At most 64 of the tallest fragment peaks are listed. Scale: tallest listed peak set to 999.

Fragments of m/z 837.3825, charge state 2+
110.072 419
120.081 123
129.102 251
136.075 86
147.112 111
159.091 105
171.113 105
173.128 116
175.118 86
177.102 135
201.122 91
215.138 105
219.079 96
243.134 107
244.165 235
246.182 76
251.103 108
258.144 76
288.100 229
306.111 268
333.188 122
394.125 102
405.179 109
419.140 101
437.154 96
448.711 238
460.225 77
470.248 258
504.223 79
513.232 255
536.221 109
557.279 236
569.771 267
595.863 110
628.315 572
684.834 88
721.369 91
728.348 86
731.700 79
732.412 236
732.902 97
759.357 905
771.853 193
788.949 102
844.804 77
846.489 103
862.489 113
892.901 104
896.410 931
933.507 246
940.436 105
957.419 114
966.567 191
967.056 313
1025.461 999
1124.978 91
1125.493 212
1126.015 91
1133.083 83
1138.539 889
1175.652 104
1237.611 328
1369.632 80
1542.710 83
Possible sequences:
1. MSSMVIEHMASHGTR (0.99)
Modifications: none; Calculated mass: 1672.7484 Da; Intensity explained: 65%; Protein's organism: Homo sapiens
Identified fragments: 175.118 (y1), 333.188 (y3), 470.248 (y4), 557.279 (y5), 628.315 (y6), 759.357 (y7), 896.410 (y8), 448.711 (y8++), 1025.461 (y9), 513.232 (y9++), 1138.539 (y10), 569.771 (y10++), 1237.611 (y11), 684.834 (y12++), 728.348 (y13++), 1542.710 (y14), 771.853 (y14++), 219.079 (b2), 306.111 (b3), 437.154 (b4), 536.221 (b5), 504.223 (y9-H2O++), 288.100 (b3-H2O), 419.140 (b4-H2O), 215.138 (internal IE-CO), 243.134 (internal IE), 405.179 (internal SSMV), 110.072 (imm H)

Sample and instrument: Organism(s): Homo sapiens. The spectra were recorded with HCD fragmentation.